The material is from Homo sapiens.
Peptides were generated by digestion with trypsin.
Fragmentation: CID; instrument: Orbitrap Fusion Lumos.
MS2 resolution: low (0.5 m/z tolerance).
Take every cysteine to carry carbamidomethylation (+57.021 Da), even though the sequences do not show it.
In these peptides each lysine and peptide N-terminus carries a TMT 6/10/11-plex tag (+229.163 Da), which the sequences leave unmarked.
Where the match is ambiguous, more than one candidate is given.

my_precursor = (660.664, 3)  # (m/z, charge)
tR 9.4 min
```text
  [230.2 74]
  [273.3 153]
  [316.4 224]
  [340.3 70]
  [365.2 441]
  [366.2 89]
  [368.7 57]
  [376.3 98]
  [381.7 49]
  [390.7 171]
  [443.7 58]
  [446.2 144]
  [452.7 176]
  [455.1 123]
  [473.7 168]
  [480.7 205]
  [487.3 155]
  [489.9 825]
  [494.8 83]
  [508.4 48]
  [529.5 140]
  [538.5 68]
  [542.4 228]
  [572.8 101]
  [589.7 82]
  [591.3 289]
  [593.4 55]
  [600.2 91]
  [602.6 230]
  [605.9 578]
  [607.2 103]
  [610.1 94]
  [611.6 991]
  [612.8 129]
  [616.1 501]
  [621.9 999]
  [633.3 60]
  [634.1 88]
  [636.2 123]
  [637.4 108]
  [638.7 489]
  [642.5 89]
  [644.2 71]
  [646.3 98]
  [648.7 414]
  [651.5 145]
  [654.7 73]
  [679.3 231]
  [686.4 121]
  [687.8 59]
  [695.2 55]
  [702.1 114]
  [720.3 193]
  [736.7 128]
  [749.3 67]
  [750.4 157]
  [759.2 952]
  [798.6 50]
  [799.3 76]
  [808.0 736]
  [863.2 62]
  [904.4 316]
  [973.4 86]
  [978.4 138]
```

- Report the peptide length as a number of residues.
  Residue count: 13.

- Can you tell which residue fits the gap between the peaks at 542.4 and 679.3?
  The interval measures 136.9 and matches histidine (H), residue mass 137.1.

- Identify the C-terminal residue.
  Lysine [K].

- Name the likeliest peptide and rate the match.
  ALQHTES(+79.97)PSETNK
P(correct): 90%

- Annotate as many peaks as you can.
  y3: 591.3
y4: 720.3
y6: 904.4
y6++: 452.7
y9++: 651.5
b3: 542.4
b4: 679.3
b4++: 340.3
b5++: 390.7
b6++: 455.1
b10++: 695.2
y6-H2O++: 443.7
y7-H3PO4: 973.4
y7-H3PO4++: 487.3
b6-H2O++: 446.2
b7-H3PO4++: 489.9
b9-H2O++: 621.9
b10-H3PO4++: 646.3
b10-H2O++: 686.4
p-H2O+++: 654.7

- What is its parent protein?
  E3 ubiquitin-protein ligase TRIP12 (TRIP12, Q14669), residues 94 to 106.

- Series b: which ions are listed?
  b3, b4, b5, b6 and b10.

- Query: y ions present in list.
  y3, y4, y6 and y9.